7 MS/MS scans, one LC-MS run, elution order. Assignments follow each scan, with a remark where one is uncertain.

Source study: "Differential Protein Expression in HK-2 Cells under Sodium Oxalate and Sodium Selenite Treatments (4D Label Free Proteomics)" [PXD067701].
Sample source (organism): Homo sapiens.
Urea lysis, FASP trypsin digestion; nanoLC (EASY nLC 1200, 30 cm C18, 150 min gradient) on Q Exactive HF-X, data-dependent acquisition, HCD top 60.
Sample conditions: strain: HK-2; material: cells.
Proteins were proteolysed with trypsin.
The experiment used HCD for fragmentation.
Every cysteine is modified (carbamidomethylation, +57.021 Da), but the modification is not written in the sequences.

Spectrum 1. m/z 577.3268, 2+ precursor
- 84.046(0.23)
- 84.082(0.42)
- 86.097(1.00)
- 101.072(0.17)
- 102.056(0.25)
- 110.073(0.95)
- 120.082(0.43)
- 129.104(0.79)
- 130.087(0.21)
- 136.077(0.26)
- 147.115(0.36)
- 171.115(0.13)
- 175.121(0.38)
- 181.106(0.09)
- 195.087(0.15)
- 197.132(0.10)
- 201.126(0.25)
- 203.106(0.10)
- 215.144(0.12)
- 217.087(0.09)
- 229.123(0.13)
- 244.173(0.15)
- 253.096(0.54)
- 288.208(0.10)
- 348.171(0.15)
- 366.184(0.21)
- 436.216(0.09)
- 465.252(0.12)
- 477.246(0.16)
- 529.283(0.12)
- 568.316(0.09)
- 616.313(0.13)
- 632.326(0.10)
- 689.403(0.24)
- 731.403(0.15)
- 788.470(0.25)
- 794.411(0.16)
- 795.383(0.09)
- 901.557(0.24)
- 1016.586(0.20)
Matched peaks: 175.121 y1+ +R | 477.246 y5+ | 689.403 y7+ +LV | 788.470 y8+ +V | 901.557 y9+ +I | 1016.586 y10+ +D | 253.096 b2+ +HD | 366.184 b3+ +I | 465.252 b4+ +V | 348.171 b3-H2O+ | 568.316 precursor-H2O++ | 201.126 int DI-CO | 229.123 int DI | 86.097 immonium L/I | 110.073 immonium H
Ranked matches:
#1 HDIVLVGGSTR (50%)
#2 HDLVLVGGSTR (50%)

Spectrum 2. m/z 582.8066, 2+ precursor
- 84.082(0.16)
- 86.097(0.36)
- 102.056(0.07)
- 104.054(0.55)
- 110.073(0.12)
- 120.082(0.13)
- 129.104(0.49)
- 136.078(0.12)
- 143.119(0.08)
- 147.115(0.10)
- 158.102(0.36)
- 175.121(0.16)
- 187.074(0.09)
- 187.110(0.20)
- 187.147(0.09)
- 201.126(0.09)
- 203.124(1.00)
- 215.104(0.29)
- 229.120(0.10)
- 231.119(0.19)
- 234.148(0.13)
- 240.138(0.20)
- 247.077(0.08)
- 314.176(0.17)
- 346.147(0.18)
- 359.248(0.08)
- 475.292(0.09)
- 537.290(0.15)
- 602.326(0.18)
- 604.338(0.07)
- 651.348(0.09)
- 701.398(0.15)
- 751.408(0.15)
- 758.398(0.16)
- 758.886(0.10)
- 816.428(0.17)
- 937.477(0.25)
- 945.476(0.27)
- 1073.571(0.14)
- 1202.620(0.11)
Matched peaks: 147.115 y1+ +K | 234.148 y2+ +S | 475.292 y5+ +AGI | 604.338 y6+ +E | 751.408 y7+ +F | 937.477 y9+ +GE | 129.104 y1-H2O+ | 84.082 immonium K-NH3 | 86.097 immonium L/I | 102.056 immonium E | 120.082 immonium F
Ranked matches:
#1 AGVGEFEAGISK (98%)

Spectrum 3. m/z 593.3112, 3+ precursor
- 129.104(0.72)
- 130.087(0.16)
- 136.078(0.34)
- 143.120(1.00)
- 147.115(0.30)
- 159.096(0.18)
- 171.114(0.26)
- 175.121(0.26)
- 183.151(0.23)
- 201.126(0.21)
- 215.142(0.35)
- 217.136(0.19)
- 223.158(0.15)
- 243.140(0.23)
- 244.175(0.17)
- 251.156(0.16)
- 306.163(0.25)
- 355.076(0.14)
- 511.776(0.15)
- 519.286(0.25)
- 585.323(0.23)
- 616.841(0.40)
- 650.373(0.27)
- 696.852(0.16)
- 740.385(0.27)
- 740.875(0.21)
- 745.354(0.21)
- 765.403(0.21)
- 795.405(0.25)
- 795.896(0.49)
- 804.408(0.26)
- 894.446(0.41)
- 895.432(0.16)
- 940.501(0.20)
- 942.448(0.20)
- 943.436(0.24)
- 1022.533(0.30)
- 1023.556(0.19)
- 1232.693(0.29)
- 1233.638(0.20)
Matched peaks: 175.121 y1+ +R | 650.373 y5+ | 765.403 y6+ +D | 894.446 y7+ +E | 1022.533 y8+ +K | 511.776 y8++ | 1232.693 y10+ +PI | 616.841 y10++ | 696.852 y11++ +C | 740.385 y12++ +S | 804.408 y13++ +Q | 171.114 b2+ +GL | 795.405 y13-H2O++ | 795.896 y13-NH3++ | 143.120 a2+
Ranked matches:
#1 GLQSCPIKEDSFLQR (99%)

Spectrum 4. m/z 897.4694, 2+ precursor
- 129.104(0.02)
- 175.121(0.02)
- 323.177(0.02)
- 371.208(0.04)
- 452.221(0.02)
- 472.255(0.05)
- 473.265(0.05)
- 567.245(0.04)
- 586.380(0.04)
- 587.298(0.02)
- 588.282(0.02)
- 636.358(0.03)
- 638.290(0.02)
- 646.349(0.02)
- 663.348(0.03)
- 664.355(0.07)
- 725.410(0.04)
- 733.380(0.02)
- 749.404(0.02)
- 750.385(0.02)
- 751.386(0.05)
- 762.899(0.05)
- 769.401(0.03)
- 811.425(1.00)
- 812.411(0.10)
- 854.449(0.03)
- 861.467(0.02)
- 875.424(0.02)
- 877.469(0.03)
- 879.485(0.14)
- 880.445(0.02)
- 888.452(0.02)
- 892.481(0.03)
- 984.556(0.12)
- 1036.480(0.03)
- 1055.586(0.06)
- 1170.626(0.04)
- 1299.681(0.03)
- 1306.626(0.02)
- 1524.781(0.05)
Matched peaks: 175.121 y1+ +R | 586.380 y5+ | 984.556 y9+ | 1055.586 y10+ +A | 1170.626 y11+ +D | 1299.681 y12+ +E | 1524.781 y14+ +PQ | 762.899 y14++ | 811.425 y15++ +P | 888.452 precursor-H2O++ | 323.177 int PPQ | 452.221 int PPQE | 567.245 int PPQED
Ranked matches:
#1 ATPPQEDAPSVDIANIR (90%)

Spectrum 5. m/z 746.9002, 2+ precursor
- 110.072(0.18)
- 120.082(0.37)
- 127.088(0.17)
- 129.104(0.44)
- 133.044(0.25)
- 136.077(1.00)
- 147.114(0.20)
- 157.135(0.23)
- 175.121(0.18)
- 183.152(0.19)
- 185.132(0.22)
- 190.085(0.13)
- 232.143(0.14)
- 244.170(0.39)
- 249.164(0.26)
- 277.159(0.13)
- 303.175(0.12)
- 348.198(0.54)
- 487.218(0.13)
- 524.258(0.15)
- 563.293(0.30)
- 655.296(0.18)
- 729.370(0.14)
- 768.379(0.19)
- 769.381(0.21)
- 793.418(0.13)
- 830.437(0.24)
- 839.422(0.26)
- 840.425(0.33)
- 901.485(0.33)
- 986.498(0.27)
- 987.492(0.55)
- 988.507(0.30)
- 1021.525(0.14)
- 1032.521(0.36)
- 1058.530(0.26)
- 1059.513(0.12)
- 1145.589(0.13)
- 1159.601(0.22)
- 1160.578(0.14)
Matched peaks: 147.114 y1+ +K | 244.170 y2+ +P | 830.437 y8+ | 901.485 y9+ +A | 1032.521 y10+ +M | 185.132 b2+ +AL | 348.198 b3+ +Y | 129.104 y1-H2O+ | 157.135 a2+ | 136.077 immonium Y
Ranked matches:
#1 ALYIMAGTVDDVPK (90%)

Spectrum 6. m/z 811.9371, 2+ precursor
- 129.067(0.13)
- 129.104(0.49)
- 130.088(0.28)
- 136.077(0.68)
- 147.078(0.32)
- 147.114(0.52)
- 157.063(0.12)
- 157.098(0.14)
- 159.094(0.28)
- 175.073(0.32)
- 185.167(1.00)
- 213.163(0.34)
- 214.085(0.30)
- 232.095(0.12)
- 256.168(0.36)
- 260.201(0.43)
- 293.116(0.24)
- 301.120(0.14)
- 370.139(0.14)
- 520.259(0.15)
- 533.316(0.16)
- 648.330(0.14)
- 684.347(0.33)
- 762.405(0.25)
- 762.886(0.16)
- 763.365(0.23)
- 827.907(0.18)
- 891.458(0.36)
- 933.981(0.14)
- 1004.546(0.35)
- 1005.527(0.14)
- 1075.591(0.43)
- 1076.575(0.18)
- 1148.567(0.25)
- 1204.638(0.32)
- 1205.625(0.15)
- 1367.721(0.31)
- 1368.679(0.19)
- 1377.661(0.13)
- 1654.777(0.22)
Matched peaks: 147.114 y1+ +K | 260.201 y2+ +L | 533.316 y4+ +SW | 648.330 y5+ +D | 763.365 y6+ +D | 891.458 y7+ +K | 1004.546 y8+ +L | 1075.591 y9+ +A | 1204.638 y10+ +E | 1367.721 y11+ +Y | 684.347 y11++ | 762.405 y13++ +GV | 157.098 b2+ +VG | 256.168 b3+ +V | 130.088 y1-NH3+ | 129.104 a2+ | 293.116 int YE | 136.077 immonium Y | 159.094 immonium W
Ranked matches:
#1 VGVYEALKDDSWLK (99%)

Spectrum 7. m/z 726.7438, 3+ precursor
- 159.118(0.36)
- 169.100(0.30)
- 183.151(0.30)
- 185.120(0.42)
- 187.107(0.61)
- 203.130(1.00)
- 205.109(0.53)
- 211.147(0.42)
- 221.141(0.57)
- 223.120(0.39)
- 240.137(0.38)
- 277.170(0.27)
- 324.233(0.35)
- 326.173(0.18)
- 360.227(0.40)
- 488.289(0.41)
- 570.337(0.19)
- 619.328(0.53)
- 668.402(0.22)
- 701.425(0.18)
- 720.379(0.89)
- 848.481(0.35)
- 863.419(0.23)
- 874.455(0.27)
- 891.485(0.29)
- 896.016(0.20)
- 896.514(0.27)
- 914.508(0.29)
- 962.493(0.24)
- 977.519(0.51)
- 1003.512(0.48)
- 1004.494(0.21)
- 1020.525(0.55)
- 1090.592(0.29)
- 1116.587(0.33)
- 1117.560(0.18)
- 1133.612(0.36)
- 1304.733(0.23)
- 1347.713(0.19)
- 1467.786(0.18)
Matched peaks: -
Ranked matches: no reliable match